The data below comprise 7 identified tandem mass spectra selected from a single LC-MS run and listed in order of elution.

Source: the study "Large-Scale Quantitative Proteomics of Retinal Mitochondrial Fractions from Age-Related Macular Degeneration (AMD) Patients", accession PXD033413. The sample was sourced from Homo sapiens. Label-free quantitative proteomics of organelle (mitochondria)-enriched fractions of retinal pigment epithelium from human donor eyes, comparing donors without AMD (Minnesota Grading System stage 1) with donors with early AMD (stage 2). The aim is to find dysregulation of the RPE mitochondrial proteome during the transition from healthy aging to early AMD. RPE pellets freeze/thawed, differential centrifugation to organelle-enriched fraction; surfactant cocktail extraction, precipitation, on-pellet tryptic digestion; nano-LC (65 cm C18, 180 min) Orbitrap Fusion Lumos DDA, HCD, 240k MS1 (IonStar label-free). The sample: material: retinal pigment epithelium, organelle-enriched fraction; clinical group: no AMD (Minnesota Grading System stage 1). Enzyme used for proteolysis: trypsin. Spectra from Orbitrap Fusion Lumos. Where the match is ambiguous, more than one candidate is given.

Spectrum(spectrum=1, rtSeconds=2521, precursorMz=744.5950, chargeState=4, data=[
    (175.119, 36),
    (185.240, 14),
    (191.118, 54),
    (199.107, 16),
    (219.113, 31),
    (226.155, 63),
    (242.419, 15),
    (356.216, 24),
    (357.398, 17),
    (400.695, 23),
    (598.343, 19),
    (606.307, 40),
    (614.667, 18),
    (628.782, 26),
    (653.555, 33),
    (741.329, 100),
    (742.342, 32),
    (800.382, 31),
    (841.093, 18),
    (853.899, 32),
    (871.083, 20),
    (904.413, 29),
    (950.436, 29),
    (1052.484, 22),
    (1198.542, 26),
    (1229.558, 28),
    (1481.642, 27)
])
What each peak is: y14^2 (741.329); int(PK) (226.155); a2 (191.118); y5 (606.307); y1 (175.119); y16^2 (853.899); b2 (219.113); y7 (800.382); y14 (1481.642); y7^2 (400.695)
What it could be: {"AFFPGHGGC[+57.0215]PLQPKPEGPGEDGHC[+57.0215]ATVR": 0.90}
Molecular formula: C129H191N39O39S2 | Intensity explained: 53%

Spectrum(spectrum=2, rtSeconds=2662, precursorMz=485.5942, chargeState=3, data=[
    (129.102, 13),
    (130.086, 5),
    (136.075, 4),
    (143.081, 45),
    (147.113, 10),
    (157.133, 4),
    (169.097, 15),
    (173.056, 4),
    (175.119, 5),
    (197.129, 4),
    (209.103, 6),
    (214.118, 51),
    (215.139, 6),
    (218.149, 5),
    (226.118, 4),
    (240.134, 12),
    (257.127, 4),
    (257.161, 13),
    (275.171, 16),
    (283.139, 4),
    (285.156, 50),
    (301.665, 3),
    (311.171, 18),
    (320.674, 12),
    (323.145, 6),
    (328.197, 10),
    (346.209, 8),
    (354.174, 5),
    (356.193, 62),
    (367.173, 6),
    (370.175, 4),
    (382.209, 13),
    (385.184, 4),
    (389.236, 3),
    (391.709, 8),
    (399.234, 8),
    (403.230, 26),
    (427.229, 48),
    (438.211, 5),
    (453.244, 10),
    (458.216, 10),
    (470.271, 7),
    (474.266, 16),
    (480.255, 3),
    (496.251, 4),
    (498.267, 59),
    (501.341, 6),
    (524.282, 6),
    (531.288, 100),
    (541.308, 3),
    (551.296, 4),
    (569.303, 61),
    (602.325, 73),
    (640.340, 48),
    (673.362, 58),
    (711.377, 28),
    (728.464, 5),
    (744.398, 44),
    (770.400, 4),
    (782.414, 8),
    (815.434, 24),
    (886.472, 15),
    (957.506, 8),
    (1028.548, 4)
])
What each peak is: b5 (569.303); b4 (498.267); b6 (640.340); y7 (815.434); y8 (886.472); y9 (957.506); a4 (470.271); y1 (175.119); b5-H2O (551.296); b4-H2O (480.255); y5-NH3 (541.308)
What it could be: {"QLQQAAQEQAALR": 0.90}
Molecular formula: C60H103N21O21 | Intensity explained: 21%

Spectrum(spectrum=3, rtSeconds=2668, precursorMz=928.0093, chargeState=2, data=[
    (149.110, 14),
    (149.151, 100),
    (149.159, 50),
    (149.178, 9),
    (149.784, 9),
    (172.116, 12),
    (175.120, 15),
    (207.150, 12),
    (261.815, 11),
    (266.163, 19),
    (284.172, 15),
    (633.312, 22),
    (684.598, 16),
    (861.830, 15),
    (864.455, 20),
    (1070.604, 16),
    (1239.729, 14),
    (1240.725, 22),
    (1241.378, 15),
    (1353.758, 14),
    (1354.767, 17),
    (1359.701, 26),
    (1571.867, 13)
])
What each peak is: b11 (1359.701); y2-H2O (266.163); y11+i (1354.767); y2 (284.172); y10 (1239.729); y11 (1353.758); b13 (1571.867)
What it could be: {"MLKENPEEKLFIVHK": 0.90}
Molecular formula: C85H139N21O23S | Intensity explained: 25%

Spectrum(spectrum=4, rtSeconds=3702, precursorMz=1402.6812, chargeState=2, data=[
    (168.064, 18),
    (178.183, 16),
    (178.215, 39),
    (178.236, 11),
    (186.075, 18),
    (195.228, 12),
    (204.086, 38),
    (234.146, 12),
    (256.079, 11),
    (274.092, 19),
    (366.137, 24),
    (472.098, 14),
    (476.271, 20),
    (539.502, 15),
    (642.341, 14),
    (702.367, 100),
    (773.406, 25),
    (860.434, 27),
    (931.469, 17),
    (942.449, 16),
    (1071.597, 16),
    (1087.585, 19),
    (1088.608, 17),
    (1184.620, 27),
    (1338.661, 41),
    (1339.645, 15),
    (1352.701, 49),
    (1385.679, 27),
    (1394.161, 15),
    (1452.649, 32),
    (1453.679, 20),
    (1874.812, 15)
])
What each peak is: y6 (702.367); y14 (1352.701); b13 (1452.649); y8 (860.434); y12 (1184.620); y7 (773.406); y4 (476.271); y9 (931.469); precursor-NH3^2 (1394.161); y2 (234.146)
What it could be: {"SEEETSPLVTHQNPAGPVASAPELESK": 0.90}
Molecular formula: C119H190N32O46 | Intensity explained: 43%

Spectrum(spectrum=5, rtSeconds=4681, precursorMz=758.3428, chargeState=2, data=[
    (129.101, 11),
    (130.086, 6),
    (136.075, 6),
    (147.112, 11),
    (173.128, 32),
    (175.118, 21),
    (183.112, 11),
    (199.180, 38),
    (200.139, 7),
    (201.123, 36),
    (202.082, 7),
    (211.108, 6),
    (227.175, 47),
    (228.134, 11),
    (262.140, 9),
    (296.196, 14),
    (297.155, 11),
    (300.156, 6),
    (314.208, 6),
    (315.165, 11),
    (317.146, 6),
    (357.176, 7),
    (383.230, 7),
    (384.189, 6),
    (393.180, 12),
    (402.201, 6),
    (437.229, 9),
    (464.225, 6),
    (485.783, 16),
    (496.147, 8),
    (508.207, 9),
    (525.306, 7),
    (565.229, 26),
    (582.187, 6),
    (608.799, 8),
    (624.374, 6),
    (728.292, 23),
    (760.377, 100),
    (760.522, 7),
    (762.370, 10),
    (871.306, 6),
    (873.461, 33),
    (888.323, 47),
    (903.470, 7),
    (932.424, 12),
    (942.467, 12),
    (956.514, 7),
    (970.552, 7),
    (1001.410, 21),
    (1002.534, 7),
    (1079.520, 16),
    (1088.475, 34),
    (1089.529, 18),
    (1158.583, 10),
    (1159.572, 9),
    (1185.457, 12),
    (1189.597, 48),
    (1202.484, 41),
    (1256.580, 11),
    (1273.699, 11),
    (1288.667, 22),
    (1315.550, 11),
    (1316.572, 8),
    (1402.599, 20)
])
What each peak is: y7 (888.323); y10 (1202.484); b2 (201.123); a2 (173.128); y5 (565.229); y6 (728.292); y8 (1001.410); y12 (1402.599); b3-H2O (296.196); y3 (393.180); y10-NH3 (1185.457); y1-H2O (129.101); int(SLN-H2O) (297.155); int(SLN) (315.165); b2-H2O (183.112); y1 (147.112); y4 (508.207); y2 (262.140); int(C[+57.0215]YGD) (496.147); y1-NH3 (130.086); immonium Y (136.075); b3 (314.208); int(SLNS) (402.201)
What it could be: {"ISLNSLC[+57.0215]YGDMDK": 0.98}
Molecular formula: C63H102N16O23S2 | Intensity explained: 38%
Apparently also in the isolation window: LLVTSQLPQAMGTR (2+), giving y1 (175.118); b2 (227.175); y4 (464.225); y7 (760.377); y8 (873.461); y11 (1189.597); y12 (1288.667)

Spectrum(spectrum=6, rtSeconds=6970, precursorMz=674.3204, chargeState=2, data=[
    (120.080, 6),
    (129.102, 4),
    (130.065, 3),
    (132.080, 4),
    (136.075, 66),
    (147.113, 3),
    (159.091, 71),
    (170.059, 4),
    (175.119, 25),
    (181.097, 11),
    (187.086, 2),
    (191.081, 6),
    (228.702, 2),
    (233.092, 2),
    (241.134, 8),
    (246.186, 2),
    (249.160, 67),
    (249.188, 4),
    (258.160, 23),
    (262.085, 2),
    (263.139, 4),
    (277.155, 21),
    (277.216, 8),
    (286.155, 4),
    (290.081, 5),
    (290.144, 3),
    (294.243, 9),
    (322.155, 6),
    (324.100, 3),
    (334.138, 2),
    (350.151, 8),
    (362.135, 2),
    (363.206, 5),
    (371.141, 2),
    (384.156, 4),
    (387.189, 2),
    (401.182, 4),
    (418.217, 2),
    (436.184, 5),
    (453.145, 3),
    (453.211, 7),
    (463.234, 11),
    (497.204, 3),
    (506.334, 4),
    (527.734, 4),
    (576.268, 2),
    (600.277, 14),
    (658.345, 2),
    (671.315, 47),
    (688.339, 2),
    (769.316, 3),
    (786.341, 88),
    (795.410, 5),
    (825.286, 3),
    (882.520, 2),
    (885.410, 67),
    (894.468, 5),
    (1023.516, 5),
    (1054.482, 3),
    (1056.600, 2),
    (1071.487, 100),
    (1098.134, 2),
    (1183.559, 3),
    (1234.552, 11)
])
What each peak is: y8 (1071.487); y6 (786.341); immonium W (159.091); y7 (885.410); a2 (249.160); immonium Y (136.075); y5 (671.315); y1 (175.119); int(WV-CO) (258.160); b2 (277.155); y4 (600.277); y9 (1234.552); b3 (463.234); int(YW) (350.151); y3 (453.211); immonium F (120.080); int(YW-CO) (322.155); y3-NH3 (436.184); y8-NH3^2 (527.734); int(WV) (286.155); int(WVD) (401.182); y2 (290.144); int(DAFY) (497.204); y6-NH3 (769.316); int(DAF) (334.138)
What it could be: {"LYWVDAFYDR": 0.99}
Molecular formula: C66H86N14O17 | Intensity explained: 82%

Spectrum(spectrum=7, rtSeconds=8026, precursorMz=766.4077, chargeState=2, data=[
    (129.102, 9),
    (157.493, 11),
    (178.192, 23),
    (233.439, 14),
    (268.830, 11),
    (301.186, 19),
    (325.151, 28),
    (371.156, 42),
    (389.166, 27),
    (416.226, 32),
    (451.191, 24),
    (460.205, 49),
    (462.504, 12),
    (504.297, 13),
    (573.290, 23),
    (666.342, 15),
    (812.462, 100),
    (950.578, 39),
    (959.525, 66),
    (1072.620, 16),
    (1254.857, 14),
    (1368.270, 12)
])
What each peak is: y8 (812.462); y9 (959.525); b5 (460.205); b4-H2O (371.156); y4 (416.226); b4 (389.166); b6 (573.290); y10 (1072.620)
What it could be: {"[+42.0106]-TTSGALFPSLVPGSR": 0.90}
Molecular formula: C68H110N18O22 | Intensity explained: 59%